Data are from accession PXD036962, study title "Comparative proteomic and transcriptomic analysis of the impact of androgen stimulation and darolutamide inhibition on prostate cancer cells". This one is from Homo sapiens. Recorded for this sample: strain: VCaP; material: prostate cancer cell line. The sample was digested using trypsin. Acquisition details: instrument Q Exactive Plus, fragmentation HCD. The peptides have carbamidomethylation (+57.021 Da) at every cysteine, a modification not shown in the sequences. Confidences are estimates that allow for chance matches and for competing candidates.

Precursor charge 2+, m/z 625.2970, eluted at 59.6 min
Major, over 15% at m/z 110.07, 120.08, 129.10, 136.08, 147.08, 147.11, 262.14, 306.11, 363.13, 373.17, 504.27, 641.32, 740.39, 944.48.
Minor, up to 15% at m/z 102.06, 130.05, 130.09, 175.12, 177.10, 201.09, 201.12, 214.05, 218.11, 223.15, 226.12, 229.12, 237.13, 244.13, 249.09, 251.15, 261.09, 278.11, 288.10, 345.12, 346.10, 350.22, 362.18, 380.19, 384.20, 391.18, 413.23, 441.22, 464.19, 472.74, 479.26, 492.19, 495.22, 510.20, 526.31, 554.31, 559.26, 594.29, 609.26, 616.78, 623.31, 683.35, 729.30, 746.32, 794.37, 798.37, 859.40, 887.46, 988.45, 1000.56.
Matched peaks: 147.11: y1, 262.14: y2, 391.18: y3, 504.27: y4, 641.32: y5, 740.39: y6, 887.46: y7, 944.48: y8, 472.74: y8^2, 306.11: b2, 363.13: b3, 510.20: b4, 609.26: b5, 746.32: b6, 859.40: b7, 988.45: b8, 129.10: y1-18, 130.09: y1-17, 244.13: y2-18, 373.17: y3-18, 623.31: y5-18, 288.10: b2-18, 345.12: b3-18, 346.10: b3-17, 492.19: b4-18, 729.30: b6-17, 278.11: a2, 616.78: parent-17^2, 223.15: int HI-28, 237.13: int VH, 251.15: int HI, 350.22: int VHI, 362.18: int HIE-18, 380.19: int HIE, 384.20: int FVH, 441.22: int GFVH, 479.26: int VHIE, 495.22: int HIED, 102.06: imm(E), 110.07: imm(H), 120.08: imm(F), 136.08: imm(Y)
Ranked matches:
- (+27.99)-NYGFVHIEDK, probability 90%
Mods: formylation on the N-terminus | Monoisotopic mass: 1248.5775 Da | Precursor mass error: +1.6 ppm | Cleavages seen: 8 of 9 | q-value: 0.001 | Neutral mass: 1248.579 Da | Stretches of unproven order: N1-Y2